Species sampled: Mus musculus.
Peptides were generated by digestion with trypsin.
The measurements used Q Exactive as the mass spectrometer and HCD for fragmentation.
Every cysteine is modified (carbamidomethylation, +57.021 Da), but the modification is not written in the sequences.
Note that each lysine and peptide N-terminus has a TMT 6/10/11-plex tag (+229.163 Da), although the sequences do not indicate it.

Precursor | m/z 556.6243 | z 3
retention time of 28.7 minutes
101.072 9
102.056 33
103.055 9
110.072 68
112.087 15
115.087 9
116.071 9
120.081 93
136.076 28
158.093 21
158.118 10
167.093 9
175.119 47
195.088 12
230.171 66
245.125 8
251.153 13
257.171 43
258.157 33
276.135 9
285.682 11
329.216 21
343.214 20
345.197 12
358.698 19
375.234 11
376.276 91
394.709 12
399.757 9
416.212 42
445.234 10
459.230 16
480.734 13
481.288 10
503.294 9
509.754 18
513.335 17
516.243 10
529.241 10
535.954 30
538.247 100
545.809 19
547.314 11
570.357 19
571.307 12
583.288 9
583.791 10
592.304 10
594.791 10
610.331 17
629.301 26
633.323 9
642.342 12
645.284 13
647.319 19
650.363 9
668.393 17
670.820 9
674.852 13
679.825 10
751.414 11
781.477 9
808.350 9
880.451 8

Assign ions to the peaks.
175.12 [y1 +R], 375.23 [y3 +LS], 503.29 [y4 +Q], 650.36 [y5 +F], 751.41 [y6 +T], 880.45 [y7 +E], 345.20 [b1 +D], 251.15 [b2++ +R], 394.71 [b5++ +SAE], 459.23 [b6++ +E], 509.75 [b7++ +T], 583.29 [b8++ +F], 647.32 [b9++ +Q], 158.09 [y1-NH3], 245.13 [y2-NH3], 571.31 [b3-NH3], 642.34 [b4-NH3], 101.07 [imm Q], 102.06 [imm E], 112.09 [imm R-NH3], 120.08 [imm F], 230.17 [whole tag], 583.79 [b8++ isotope]

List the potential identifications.
  DRSAEETFQLSR [near certain, 99%]

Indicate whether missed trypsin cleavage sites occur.
1 found, after R2.

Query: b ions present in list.
b1, b2, b5, b6, b7, b8 and b9.

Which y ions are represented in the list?
y1, y3, y4, y5, y6 and y7.